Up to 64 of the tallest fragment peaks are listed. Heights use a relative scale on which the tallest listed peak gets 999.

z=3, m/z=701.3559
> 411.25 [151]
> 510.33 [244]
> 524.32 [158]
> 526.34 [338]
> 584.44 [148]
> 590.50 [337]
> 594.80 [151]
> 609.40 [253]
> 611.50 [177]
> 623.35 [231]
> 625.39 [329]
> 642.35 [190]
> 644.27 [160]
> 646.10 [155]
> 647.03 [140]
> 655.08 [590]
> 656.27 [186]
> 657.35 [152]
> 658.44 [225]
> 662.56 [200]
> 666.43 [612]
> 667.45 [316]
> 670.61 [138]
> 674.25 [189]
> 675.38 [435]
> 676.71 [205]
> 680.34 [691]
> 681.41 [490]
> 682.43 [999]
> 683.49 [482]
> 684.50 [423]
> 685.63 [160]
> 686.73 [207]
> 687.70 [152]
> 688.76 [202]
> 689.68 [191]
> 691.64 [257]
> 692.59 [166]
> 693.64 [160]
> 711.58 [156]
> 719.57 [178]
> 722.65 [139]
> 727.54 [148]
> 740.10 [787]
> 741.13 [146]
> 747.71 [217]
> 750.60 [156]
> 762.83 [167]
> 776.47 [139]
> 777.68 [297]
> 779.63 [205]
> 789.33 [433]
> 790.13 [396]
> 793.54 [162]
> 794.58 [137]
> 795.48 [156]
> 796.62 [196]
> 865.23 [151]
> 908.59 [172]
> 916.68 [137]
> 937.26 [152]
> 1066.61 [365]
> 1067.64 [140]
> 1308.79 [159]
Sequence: not identified

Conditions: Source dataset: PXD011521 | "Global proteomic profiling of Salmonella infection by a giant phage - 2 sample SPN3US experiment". Protease for the digest: trypsin. Data acquired on LTQ Orbitrap Velos. MS2 resolution: low (0.5 m/z tolerance).